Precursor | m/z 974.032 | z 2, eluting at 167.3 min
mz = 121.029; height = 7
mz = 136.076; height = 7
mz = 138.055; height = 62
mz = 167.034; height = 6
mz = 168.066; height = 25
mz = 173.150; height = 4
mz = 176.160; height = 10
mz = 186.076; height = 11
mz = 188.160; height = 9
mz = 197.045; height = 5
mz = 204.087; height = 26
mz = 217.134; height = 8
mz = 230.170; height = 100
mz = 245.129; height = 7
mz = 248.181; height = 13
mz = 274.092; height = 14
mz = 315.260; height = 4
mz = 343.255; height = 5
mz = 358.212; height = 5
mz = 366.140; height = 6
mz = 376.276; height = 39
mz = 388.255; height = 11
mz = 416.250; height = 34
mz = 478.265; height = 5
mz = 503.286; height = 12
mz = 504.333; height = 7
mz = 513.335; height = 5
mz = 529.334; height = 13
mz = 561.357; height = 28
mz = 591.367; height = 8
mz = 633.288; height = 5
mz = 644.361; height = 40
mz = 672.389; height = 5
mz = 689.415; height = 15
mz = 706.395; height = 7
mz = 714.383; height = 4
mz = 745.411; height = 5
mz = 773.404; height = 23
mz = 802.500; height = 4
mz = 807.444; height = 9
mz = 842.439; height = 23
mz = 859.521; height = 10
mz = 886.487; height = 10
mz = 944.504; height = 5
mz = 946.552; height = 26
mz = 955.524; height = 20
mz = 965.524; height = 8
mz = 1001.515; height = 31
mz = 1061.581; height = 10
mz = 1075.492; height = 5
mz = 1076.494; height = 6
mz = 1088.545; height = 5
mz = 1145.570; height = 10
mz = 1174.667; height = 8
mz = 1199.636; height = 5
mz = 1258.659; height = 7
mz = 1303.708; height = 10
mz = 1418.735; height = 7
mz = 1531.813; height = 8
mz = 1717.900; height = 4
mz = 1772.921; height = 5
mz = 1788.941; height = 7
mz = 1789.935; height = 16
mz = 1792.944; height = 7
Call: [TMT6plex]-WLDELDSGLQGQK[TMT6plex], probability 99%
Mods: a TMT 6/10/11-plex tag on the N-terminus and a TMT 6/10/11-plex tag on K13
Monoisotopic mass: 1946.0515 Da
Explained intensity: 55%
From protein: Gasdermin-B (GSDMB, Q8TAX9)
Location: 69-81
Measured neutral mass: 1946.049 Da
Order taken from the database: none
Annotated peaks:
mz,ion
230.170,tag ion
376.276,y1
388.255,a1
416.250,b1
504.333,y2
529.334,b2
561.357,y3
644.361,b3
672.389,y4-NH3
689.415,y4
745.411,a4
773.404,b4
802.500,y5
859.521,y6
886.487,b5
946.552,y7
965.524,parent-NH3++
1001.515,b6
1061.581,y8
1088.545,b7
1145.570,b8
1174.667,y9
1258.659,b9
1303.708,y10
1418.735,y11
1531.813,y12

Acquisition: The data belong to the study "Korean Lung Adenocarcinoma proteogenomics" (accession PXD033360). The sample derives from Homo sapiens. Sample conditions: material: lung tissue; clinical group: never-smoker lung adenocarcinoma without EGFR or ALK alteration; extract: tryptic peptides, high-pH reversed-phase fraction, global proteome; fraction: 17. Peptides were produced with trypsin as the protease. Fragmentation was carried out by HCD, with Q Exactive as the instrument.